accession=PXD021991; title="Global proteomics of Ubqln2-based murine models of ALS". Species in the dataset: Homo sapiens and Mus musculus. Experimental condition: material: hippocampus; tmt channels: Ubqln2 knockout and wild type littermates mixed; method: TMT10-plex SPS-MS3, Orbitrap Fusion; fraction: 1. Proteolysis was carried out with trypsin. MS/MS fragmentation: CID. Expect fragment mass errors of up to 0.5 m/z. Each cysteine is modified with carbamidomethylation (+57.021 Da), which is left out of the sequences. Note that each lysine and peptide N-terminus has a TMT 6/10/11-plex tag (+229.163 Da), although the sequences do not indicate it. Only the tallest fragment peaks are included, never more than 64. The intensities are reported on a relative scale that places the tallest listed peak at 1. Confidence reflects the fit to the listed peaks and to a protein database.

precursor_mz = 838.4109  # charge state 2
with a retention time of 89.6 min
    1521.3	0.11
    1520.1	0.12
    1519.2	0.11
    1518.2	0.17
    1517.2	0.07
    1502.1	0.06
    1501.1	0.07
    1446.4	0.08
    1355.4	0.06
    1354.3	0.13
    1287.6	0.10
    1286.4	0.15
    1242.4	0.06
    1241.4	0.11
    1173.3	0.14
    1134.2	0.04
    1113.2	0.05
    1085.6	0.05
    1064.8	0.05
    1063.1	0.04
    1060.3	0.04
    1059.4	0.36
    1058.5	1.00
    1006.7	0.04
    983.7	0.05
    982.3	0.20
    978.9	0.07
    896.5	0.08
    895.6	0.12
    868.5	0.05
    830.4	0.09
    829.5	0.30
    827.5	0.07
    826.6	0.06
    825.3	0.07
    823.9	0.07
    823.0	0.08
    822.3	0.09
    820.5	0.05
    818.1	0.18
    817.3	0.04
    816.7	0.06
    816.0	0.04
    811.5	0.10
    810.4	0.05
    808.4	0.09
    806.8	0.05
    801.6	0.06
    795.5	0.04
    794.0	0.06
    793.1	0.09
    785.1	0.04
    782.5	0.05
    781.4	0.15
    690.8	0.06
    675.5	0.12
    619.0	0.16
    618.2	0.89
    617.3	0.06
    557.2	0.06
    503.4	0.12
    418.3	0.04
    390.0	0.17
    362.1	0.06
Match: CLDYSNMQLFR
Certainty: very high, 99%
Mods: only the fixed ones
Theoretical neutral mass: 1674.8061 Da
Explained intensity: 61%
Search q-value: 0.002
Protein: NADH dehydrogenase [ubiquinone] 1 alpha subcomplex subunit 8 (Ndufa8, Q9DCJ5)
Residues: 88-98
Protein's organism: Mus musculus
Assigned peaks: y8 at 1058.5, b3 at 618.2, y8 M+1 at 1059.4, p-H2O^2 at 829.5, b6 at 982.3, b1 at 390.0, b3 M+1 at 619.0, y10 at 1286.4, b4 at 781.4, y9 at 1173.3, b9 at 1354.3, b2 at 503.4, y7 at 895.6, b8 at 1241.4, y10 M+1 at 1287.6, y6 at 808.4, y7 M+1 at 896.5, a1 at 362.1, b9 M+1 at 1355.4, b8 M+1 at 1242.4, b7 at 1113.2, b4 M+1 at 782.5, y3-NH3 at 418.3